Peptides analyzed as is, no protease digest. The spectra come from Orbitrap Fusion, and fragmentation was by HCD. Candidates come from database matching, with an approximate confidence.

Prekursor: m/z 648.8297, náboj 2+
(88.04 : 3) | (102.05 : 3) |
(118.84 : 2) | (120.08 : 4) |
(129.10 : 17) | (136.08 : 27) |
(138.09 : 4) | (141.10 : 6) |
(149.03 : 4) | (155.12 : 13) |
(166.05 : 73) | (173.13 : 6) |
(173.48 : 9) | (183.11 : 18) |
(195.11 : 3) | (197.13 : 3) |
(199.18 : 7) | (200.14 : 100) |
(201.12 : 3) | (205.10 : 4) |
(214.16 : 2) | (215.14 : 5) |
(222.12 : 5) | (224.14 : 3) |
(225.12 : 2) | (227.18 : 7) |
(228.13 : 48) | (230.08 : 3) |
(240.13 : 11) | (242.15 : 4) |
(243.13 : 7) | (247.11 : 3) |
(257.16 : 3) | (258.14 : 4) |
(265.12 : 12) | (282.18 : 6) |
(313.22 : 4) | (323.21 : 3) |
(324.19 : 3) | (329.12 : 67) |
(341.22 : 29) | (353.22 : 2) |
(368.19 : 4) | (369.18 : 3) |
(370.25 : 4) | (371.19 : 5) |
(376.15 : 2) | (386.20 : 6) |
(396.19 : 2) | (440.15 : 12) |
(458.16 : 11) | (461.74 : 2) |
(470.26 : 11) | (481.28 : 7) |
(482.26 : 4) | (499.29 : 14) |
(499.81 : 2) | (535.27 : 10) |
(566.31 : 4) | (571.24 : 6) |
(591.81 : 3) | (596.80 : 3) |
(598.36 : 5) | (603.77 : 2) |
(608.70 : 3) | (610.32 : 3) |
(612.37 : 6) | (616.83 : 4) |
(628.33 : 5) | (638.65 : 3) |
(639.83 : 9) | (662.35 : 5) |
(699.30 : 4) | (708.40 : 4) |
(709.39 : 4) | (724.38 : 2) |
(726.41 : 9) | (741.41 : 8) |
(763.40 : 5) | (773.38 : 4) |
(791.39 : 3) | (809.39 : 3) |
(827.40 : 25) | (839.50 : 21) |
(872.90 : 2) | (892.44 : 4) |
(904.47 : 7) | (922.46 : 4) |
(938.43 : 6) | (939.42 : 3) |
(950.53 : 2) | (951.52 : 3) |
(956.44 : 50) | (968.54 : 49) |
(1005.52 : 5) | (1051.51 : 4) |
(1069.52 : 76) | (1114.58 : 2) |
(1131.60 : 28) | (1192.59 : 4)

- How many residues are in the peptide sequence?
  Residues: 10.

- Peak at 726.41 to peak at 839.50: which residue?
  The peaks are 113.09 apart, matching leucine or isoleucine (L/I) with residue mass 113.08.

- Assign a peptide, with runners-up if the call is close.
  NLLEKQLEYM[Oxidation] (confidence 99%)

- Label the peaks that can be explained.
  166.05 [y1], 329.12 [y2], 458.16 [y3], 571.24 [y4], 699.30 [y5], 827.40 [y6], 956.44 [y7], 1069.52 [y8], 535.27 [y8^2+], 591.81 [y9^2+], 228.13 [b2], 341.22 [b3], 470.26 [b4], 598.36 [b5], 726.41 [b6], 839.50 [b7], 968.54 [b8], 1131.60 [b9], 566.31 [b9^2+], 265.12 [y2-CH4SO], 440.15 [y3-H2O], 763.40 [y6-CH4SO], 809.39 [y6-H2O], 892.44 [y7-CH4SO], 938.43 [y7-H2O], 939.42 [y7-NH3], 1005.52 [y8-CH4SO], 1051.51 [y8-H2O], 323.21 [b3-H2O], 324.19 [b3-NH3], 708.40 [b6-H2O], 709.39 [b6-NH3], 950.53 [b8-H2O], 951.52 [b8-NH3], 1114.58 [b9-NH3], 200.14 [a2], 313.22 [a3], 616.83 [p-CH4SO^2+], 639.83 [p-H2O^2+], 199.18 [internal LL-CO], 214.16 [internal QL-CO], 215.14 [internal LE-CO], 225.12 [internal LE-H2O], 227.18 [internal LL], 240.13 [internal EK-H2O], 242.15 [internal QL], 243.13 [internal LE], 257.16 [internal KQ], 258.14 [internal EK], 368.19 [internal EKQ-H2O], 370.25 [internal KQL], 371.19 [internal QLE], 386.20 [internal EKQ], 499.29 [internal LEKQ], 102.05 [Imm-E], 136.08 [Imm-Y]

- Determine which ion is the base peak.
  m/z 200.14: a2, the first 2 residues (NL), charge 1+, minus CO.

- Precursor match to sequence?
  The mass error is +1.3 ppm, as the calculated m/z is 648.8288.

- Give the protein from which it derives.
  Centrosomal protein of 57 kDa (CEP57, Q86XR8), residues 141 to 150.